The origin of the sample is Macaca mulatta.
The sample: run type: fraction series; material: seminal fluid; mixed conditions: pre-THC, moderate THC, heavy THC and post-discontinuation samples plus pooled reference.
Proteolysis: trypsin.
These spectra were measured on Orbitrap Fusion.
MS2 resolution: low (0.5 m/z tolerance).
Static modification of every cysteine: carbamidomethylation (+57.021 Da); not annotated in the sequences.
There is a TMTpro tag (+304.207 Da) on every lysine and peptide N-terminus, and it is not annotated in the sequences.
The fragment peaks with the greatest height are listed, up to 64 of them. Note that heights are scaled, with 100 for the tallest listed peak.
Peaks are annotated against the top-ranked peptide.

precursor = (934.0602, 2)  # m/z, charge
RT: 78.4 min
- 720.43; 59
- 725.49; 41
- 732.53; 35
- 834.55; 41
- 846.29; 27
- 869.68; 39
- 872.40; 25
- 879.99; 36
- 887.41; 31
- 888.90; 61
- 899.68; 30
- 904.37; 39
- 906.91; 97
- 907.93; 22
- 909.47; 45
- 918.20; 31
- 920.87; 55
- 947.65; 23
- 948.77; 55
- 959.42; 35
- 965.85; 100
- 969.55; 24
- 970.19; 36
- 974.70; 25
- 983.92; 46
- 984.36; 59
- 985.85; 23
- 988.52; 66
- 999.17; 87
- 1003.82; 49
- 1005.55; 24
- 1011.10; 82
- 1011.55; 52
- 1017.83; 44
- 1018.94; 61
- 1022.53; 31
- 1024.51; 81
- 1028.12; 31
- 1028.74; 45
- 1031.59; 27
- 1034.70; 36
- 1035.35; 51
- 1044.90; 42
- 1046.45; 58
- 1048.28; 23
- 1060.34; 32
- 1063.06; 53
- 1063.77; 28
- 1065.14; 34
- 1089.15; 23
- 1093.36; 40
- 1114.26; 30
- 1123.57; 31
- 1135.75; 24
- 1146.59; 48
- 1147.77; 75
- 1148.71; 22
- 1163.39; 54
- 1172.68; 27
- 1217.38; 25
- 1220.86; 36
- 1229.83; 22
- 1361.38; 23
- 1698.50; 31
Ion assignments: 720.43: y4; 834.55: y5 +N; 947.65: y6 +L; 1135.75: y8 +ST; 732.53: b4; 1147.77: b8; 1031.59: y7-NH3; 1148.71: b8 iso1
Shortlist:
1. SNIISTLNPTAK [75%]
Neutral mass: 1866.106 Da